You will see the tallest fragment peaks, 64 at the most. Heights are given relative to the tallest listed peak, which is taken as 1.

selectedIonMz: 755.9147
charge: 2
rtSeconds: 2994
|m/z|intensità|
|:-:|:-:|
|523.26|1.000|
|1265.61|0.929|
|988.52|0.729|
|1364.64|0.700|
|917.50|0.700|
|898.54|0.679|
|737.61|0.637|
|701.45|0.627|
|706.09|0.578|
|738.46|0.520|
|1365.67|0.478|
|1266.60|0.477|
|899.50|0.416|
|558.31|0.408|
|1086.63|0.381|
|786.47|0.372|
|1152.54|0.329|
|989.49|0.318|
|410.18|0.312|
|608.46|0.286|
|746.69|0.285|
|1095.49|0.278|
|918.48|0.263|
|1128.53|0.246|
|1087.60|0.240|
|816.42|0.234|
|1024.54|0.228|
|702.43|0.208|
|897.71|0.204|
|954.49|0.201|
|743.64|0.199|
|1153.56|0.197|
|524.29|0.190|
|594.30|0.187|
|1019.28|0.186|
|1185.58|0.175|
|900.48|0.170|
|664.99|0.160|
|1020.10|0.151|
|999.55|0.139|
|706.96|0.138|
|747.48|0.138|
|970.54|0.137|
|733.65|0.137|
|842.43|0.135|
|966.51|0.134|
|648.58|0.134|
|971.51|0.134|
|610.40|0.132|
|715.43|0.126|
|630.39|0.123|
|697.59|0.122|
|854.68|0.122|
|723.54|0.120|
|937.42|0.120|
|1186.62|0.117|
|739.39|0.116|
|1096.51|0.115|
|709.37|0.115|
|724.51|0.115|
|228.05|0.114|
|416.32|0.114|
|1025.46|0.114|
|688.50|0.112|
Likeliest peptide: [Gln->pyro-Glu]-QALNLATDREGIVK [secure, 99%]
Modifications: cyclisation to pyroglutamate on the N-terminus; Calculated mass: 1509.8151 Da; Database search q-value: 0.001; Order not fixed by the main ion series: Q1-A2
Fragment assignments: 410.18 (b4), 416.32 (y4), 523.26 (b5), 524.29 (b5 isotope), 594.30 (b6), 608.46 (y11++), 664.99 (y12++), 701.45 (y6), 702.43 (y6 isotope), 816.42 (y7), 917.50 (y8), 918.48 (y8 isotope), 966.51 (b9), 970.54 (y9-H2O), 988.52 (y9), 989.49 (y9 isotope), 1095.49 (b10), 1096.51 (b10 isotope), 1152.54 (b11), 1153.56 (b11 isotope), 1265.61 (b12), 1266.60 (b12 isotope), 1364.64 (b13), 1365.67 (b13 isotope)

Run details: Proteins were digested with trypsin. Acquisition: CID on LTQ Orbitrap Velos. Expect fragment mass errors of up to 0.5 m/z.